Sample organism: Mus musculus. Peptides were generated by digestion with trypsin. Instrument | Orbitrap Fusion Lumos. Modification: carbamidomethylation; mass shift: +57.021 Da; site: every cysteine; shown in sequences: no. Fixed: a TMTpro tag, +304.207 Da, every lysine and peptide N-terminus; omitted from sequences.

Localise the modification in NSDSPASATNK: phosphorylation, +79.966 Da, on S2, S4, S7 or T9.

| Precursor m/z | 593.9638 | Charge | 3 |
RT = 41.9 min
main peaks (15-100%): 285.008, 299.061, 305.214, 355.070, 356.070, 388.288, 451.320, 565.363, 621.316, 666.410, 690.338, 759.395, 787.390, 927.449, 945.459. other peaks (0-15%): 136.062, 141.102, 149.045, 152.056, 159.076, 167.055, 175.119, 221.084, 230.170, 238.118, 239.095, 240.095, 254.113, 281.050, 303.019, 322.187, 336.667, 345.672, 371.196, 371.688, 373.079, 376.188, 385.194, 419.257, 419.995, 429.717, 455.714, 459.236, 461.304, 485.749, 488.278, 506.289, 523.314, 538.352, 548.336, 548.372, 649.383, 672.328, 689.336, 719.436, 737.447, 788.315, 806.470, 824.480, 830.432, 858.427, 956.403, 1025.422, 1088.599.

So it is S4: NSDS[Phospho]PASATNK. The signal assigned to b2 at 506.289 and b3 at 621.316 is compatible with S4 and not with S2. The fragment evidence, b4 at 788.315, y5 at 824.480 and b6 at 956.403, agrees with S4 but not with S7. Compatible with y3 at 666.410, y4 at 737.447 and y5 at 824.480: S4. Not compatible: T9.

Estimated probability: 99%
Assignments:
m/z 159.08: internal-AS
m/z 305.21: cleaved tag
m/z 419.26: b1
m/z 451.32: y1
m/z 488.28: b2-H2O
m/z 506.29: b2
m/z 548.34: y2-NH3
m/z 565.36: y2
m/z 621.32: b3
m/z 649.38: y3-NH3
m/z 666.41: y3
m/z 690.34: b4-H3PO4
m/z 719.44: y4-H2O
m/z 737.45: y4
m/z 787.39: b5-H3PO4
m/z 788.32: b4
m/z 806.47: y5-H2O
m/z 824.48: y5
m/z 858.43: b6-H3PO4
m/z 945.46: b7-H3PO4
m/z 956.40: b6
m/z 1025.42: b7-H2O